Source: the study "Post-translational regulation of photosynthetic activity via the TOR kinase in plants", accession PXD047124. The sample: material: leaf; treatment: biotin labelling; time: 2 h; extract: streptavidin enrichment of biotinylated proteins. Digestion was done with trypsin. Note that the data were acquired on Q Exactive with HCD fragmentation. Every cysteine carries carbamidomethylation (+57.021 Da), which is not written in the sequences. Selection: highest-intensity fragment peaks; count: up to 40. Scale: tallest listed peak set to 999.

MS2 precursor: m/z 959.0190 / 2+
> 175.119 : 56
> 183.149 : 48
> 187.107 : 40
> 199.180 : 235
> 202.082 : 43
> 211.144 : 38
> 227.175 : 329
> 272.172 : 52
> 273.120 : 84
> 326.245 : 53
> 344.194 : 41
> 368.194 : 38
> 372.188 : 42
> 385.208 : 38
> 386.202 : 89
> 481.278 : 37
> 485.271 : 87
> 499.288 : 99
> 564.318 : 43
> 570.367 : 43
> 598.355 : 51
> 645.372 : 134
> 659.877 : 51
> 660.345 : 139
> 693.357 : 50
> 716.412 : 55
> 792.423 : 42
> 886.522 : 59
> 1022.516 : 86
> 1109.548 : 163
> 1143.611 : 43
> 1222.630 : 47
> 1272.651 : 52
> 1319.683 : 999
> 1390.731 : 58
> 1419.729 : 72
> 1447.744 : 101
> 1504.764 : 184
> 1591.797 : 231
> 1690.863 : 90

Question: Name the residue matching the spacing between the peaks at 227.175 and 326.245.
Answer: Difference 99.070, in line with valine (V) (residue mass 99.068).

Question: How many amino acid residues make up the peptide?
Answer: Length: 18 residues.

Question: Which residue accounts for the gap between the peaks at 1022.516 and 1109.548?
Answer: Here the gap is 87.032, a match for serine (S) with its residue mass of 87.032.

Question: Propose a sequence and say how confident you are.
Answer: LIVSGGAPLSTEVEEFLR (confidence 0.99)

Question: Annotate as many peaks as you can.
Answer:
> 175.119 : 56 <y1>
> 183.149 : 48 <int. PL-CO>
> 187.107 : 40 <int. VS>
> 199.180 : 235 <a2>
> 202.082 : 43 <int. SGG>
> 211.144 : 38 <int. PL>
> 227.175 : 329 <b2>
> 272.172 : 52 <?>
> 273.120 : 84 <int. SGGA>
> 326.245 : 53 <b3>
> 344.194 : 41 <?>
> 368.194 : 38 <?>
> 372.188 : 42 <?>
> 385.208 : 38 <?>
> 386.202 : 89 <?>
> 481.278 : 37 <?>
> 485.271 : 87 <?>
> 499.288 : 99 <?>
> 564.318 : 43 <y4>
> 570.367 : 43 <?>
> 598.355 : 51 <b7>
> 645.372 : 134 <?>
> 659.877 : 51 <?>
> 660.345 : 139 <y11²⁺>
> 693.357 : 50 <y5>
> 716.412 : 55 <?>
> 792.423 : 42 <y6>
> 886.522 : 59 <?>
> 1022.516 : 86 <y8>
> 1109.548 : 163 <y9>
> 1143.611 : 43 <?>
> 1222.630 : 47 <y10>
> 1272.651 : 52 <?>
> 1319.683 : 999 <y11>
> 1390.731 : 58 <y12>
> 1419.729 : 72 <?>
> 1447.744 : 101 <y13>
> 1504.764 : 184 <y14>
> 1591.797 : 231 <y15>
> 1690.863 : 90 <y16>